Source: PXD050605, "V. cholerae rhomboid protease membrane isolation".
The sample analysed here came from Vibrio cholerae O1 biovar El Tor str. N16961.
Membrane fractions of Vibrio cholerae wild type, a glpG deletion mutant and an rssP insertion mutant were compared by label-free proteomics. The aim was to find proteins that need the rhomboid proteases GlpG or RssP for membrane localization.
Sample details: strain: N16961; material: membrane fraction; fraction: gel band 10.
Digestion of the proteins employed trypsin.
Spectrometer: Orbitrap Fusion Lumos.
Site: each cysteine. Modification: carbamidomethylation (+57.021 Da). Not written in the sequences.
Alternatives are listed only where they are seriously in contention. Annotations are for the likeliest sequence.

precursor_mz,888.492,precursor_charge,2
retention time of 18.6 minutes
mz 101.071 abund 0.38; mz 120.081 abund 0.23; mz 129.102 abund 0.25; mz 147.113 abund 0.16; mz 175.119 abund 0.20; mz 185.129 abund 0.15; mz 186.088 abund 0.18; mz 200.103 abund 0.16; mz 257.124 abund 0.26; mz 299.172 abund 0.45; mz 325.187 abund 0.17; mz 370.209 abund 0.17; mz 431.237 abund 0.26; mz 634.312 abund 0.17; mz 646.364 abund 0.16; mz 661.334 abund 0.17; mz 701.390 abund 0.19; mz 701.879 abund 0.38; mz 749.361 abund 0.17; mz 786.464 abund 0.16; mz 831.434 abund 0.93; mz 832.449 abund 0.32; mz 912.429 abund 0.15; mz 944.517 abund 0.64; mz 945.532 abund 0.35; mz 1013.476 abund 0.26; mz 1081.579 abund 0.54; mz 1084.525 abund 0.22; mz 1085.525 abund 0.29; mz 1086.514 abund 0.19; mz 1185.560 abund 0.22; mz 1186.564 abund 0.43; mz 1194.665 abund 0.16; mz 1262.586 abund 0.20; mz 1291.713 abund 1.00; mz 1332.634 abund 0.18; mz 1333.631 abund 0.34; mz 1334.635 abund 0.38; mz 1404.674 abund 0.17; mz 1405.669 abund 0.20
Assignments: 175.119 [y1], 431.237 [y5], 661.334 [y7], 831.434 [y9], 944.517 [y10], 1081.579 [y11], 1194.665 [y12], 1291.713 [y13], 646.364 [y13++], 701.390 [y14-H2O++], 701.879 [y14-NH3++], 186.088 [internal AGG], 257.124 [internal AGGA], 101.071 [imm. Q]
Proposed sequence: KIDQPLHLGITEAGGAR
Confidence: very high
Mods: none | Cleavages seen: 8 of 16 | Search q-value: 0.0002 | Protein match: 4-hydroxy-3-methylbut-2-en-1-yl diphosphate synthase (flavodoxin) (ispG, Q9KTX1) | Location: 198-214 | Order taken from the database: K1-Q4, G9-I10, T11-E12, A13-A16